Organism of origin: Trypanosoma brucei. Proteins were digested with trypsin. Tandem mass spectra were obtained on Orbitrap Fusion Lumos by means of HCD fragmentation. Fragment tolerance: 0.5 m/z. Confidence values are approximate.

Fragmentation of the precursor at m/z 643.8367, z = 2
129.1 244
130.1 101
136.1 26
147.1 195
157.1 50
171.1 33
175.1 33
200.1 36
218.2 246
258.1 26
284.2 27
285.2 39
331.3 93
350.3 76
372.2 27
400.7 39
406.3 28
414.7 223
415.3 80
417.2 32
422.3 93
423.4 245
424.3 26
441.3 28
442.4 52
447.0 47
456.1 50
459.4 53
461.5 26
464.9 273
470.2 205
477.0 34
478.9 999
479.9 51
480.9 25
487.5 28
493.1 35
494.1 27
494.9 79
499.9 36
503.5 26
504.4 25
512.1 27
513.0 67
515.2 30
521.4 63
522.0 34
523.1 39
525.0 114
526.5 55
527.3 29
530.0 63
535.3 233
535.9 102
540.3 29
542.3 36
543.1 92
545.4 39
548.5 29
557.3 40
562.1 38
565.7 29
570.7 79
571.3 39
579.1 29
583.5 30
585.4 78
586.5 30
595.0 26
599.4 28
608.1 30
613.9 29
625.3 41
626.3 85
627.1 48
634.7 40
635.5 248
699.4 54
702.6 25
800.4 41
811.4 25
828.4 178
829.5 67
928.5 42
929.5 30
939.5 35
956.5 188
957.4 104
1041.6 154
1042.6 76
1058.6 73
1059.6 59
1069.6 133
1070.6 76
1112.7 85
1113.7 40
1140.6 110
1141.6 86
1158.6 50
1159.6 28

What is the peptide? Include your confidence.
* RQHYNEQLAK [99%]

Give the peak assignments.
147.1 is y1, 218.2 is y2, 331.3 is y3, 459.4 is y4, 285.2 is b2, 422.3 is b3, 585.4 is b4, 699.4 is b5, 828.4 is b6, 414.7 is b6^2, 956.5 is b7, 478.9 is b7^2, 1069.6 is b8, 535.3 is b8^2, 1140.6 is b9, 571.3 is y5-NH3, 811.4 is b6-NH3, 939.5 is b7-NH3, 557.3 is a4, 800.4 is a6, 928.5 is a7, 1041.6 is a8, 129.1 is a1 or y1-H2O, 1112.7 is y9-H2O or a9, 136.1 is imm. Y, 586.5 is b4 M+1, 829.5 is b6 M+1, 957.4 is b7 M+1, 1070.6 is b8 M+1, 1141.6 is b9 M+1

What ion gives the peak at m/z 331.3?
mz=331.3; ion=y3; description=the last 3 residues (LAK), charge 1+